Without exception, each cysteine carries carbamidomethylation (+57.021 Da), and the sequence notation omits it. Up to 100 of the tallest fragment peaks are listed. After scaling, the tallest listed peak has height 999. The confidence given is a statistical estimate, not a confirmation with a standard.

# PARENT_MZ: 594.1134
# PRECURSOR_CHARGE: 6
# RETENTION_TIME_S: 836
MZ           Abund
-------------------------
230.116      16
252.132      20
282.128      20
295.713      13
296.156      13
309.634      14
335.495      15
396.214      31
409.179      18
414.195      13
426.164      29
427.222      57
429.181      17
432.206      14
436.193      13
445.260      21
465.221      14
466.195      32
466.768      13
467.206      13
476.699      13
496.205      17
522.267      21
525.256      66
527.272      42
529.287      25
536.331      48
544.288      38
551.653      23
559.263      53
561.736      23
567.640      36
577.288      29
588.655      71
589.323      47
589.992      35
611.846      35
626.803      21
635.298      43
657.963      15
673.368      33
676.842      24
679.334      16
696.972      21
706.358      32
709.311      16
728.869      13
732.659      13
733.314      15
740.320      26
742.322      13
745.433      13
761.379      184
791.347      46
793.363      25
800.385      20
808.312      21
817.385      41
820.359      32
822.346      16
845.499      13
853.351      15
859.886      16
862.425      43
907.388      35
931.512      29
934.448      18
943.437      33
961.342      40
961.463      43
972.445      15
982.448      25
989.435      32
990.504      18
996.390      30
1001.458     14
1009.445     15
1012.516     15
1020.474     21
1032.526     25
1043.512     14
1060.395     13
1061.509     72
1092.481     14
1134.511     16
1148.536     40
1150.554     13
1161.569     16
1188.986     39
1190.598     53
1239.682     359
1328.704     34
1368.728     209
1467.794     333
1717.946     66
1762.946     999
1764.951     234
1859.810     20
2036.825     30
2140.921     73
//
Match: GTGENYRGNVAVTVSGHTCQHWSAQTPHTHNR, highly likely, 90%
PTMs: only the fixed ones
Calculated monoisotopic mass: 3558.6308 Da
Explained intensity: 10%
Cleavages seen: 8 of 31
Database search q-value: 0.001
Protein match: Plasminogen (PLG, P00747)
Precursor neutral mass: 3558.637 Da
Order not shown by the fragments: G1-T2, G3-C19, Q20-W22, P27-H28, T29-R32
Fragment matches: 761.379: y6 | 1061.509: y9 | 862.425: y7 | 527.272: y4 | 1148.536: y10 | 522.267: y9-H2O²⁺ | 800.385: y13²⁺ | 409.179: b8-H2O²⁺ | 990.504: y8 | 1134.511: y30³⁺ | 972.445: b19-NH3²⁺ | 1043.512: y9-H2O

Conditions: The sample derives from Homo sapiens. The proteins underwent trypsin digestion. Instrument for these spectra: maXis.